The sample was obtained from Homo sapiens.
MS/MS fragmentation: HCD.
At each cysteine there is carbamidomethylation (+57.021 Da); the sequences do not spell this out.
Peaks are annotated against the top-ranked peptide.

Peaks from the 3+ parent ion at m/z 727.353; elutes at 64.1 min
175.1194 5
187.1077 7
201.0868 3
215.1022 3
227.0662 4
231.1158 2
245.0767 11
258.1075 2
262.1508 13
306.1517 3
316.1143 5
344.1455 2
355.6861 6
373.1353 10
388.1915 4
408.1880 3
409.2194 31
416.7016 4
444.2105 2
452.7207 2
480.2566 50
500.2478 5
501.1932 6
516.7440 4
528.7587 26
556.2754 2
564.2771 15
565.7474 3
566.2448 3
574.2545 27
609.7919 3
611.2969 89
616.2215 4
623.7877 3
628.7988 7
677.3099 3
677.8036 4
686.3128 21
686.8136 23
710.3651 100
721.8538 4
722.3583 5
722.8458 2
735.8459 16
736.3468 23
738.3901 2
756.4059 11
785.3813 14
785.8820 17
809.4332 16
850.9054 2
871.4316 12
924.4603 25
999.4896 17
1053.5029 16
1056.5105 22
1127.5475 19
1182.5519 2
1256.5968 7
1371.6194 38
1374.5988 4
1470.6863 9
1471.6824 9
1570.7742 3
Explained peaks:
- y1, 175.1194
- y2, 262.1508
- y3, 409.2194
- y4, 480.2566
- y5, 611.2969
- y5^2, 306.1517
- y6, 710.3651
- y6^2, 355.6861
- y7, 809.4332
- y8, 924.4603
- y9, 1053.5029
- b7, 756.4059
- b8, 871.4316
- b9, 999.4896
- b9^2, 500.2478
- b10, 1056.5105
- b10^2, 528.7587
- b11, 1127.5475
- b11^2, 564.2771
- b12, 1256.5968
- b12^2, 628.7988
- b13, 1371.6194
- b13^2, 686.3128
- b14, 1470.6863
- b14^2, 735.8459
- b15^2, 785.3813
- b16^2, 850.9054
- b7-18, 738.3901
- b13-18^2, 677.3099
- b13-17^2, 677.8036
- int. DV-28, 187.1077
- int. AE, 201.0868
- int. DV, 215.1022
- int. ED-18, 227.0662
- int. VM, 231.1158
- int. ED, 245.0767
- int. GAE, 258.1075
- int. AED, 316.1143
- int. EDV, 344.1455
- int. GAED, 373.1353
- int. SIDQ, 444.2105
- b13^2 isotope, 686.8136
- b14^2 isotope, 736.3468
- b15^2 isotope, 785.8820
- b14 isotope, 1471.6824
Rank 1: [-17.0265]-QLPPHSIDQGAEDVVMAFSR
Est. probability: 0.99
Other contenders: n/a
Modified residues: cyclisation to pyroglutamate on the N-terminus
Elemental formula: C95H146N26O31S
Calculated mass: 2179.0368 Da
Bond coverage: 13 of 19
Protein match: Beta-catenin-interacting protein 1 (CTNNBIP1, Q9NSA3)
Protein positions: 54-73
Observed mass: 2179.037 Da
Order taken from the database: Q1-I7